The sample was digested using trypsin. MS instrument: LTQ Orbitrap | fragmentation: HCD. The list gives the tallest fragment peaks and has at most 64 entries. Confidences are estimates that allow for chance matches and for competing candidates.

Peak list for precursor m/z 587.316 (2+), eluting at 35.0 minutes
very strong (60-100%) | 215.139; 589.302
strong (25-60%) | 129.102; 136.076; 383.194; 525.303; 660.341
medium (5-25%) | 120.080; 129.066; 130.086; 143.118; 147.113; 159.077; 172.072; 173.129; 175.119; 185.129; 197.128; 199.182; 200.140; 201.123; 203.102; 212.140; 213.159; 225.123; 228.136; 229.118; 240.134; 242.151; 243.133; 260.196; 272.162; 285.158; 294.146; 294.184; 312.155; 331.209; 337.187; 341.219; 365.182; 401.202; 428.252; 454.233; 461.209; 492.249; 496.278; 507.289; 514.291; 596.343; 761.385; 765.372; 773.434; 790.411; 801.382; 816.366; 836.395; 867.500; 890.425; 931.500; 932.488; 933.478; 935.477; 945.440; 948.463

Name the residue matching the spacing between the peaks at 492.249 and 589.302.
With a residue mass of 97.053, proline (P) matches the gap of 97.053.

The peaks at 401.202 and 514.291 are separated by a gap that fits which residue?
Measured gap 113.089 versus residue mass 113.084: a match to leucine or isoleucine (L/I).

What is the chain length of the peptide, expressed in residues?
Residue count: 11.

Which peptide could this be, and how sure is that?
#1 EISALAPPTM[+15.9949]K, probability 99%

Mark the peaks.
129.102  y_1-H2O
130.086  y_1-NH3
147.113  y_1
159.077  SA internal
173.129  IS-CO internal
185.129  AL internal
201.123  IS internal
215.139  a_2
225.123  b_2-H2O
243.133  b_2
272.162  ISA internal
294.146  y_2
312.155  b_3-H2O
383.194  b_4-H2O
401.202  b_4
428.252  y_4-CH4SO
492.249  y_4
496.278  b_5-H2O
514.291  b_5
525.303  y_5-CH4SO
589.302  y_5
596.343  y_6-CH4SO
660.341  y_6
773.434  y_7
931.500  y_9

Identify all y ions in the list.
y1, y2, y4, y5, y6, y7 and y9.